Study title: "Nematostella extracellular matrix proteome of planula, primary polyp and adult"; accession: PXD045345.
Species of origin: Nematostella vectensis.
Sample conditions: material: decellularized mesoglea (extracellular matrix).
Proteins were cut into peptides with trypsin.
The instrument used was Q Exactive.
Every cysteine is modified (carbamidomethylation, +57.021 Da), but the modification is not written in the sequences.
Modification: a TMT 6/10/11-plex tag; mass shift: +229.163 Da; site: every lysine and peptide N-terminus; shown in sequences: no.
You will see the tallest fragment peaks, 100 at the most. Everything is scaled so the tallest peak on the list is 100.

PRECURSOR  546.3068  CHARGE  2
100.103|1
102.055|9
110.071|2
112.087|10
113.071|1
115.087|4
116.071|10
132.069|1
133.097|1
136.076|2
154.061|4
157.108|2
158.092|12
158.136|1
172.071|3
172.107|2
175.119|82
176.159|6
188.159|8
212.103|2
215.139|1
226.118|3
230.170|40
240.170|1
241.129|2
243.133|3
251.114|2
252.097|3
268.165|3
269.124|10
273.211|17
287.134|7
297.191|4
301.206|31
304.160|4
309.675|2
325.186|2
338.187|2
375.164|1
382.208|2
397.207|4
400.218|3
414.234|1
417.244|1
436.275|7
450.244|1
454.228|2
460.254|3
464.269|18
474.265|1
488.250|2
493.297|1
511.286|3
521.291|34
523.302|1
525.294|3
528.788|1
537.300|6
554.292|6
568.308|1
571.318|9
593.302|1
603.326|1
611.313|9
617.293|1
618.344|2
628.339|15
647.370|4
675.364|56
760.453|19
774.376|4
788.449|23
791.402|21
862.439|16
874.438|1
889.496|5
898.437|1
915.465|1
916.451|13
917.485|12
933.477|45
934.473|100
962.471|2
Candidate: AYGPGLER
Conf.: 99%
Could also be: none
Mods: only the fixed ones
Elemental formula: C46[13C]4H79N12[15N]O14
Precursor error: +1.5 ppm
Intensity explained: 64%
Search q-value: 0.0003
Protein: Calponin-homology (CH) domain-containing protein (NEMVEDRAFT_v1g239614, A7RNL3)
Protein positions: 1010-1017
Fragment annotation: 175.119 (y1) | 675.364 (b5) | 230.170 (cleaved tag) | 521.291 (b3) | 301.206 (b1) | 788.449 (b6) | 791.402 (y7) | 760.453 (a6) | 464.269 (b2) | 273.211 (a1) | 628.339 (y6) | 158.092 (y1-17) | 917.485 (b7) | 112.087 (imm R-17) | 571.318 (y5) | 611.313 (y6-17) | 102.055 (imm E) | 436.275 (a2) | 287.134 (y2-17) | 537.300 (p-18(2+)) | 554.292 (y5-17) | 889.496 (a7) | 647.370 (a5) | 397.207 (int(PGLE)) | 774.376 (y7-17) | 304.160 (y2) | 268.165 (int(PGL)) | 400.218 (y3-17) | 243.133 (int(LE)) | 212.103 (int(GPG)) | 136.076 (imm Y) | 618.344 (b4) | 157.108 (y1-18) | 325.186 (int(GPGL)) | 474.265 (y4) | 375.164 (int(YGPG)) | 215.139 (int(LE-28)) | 417.244 (y3) | 493.297 (a3)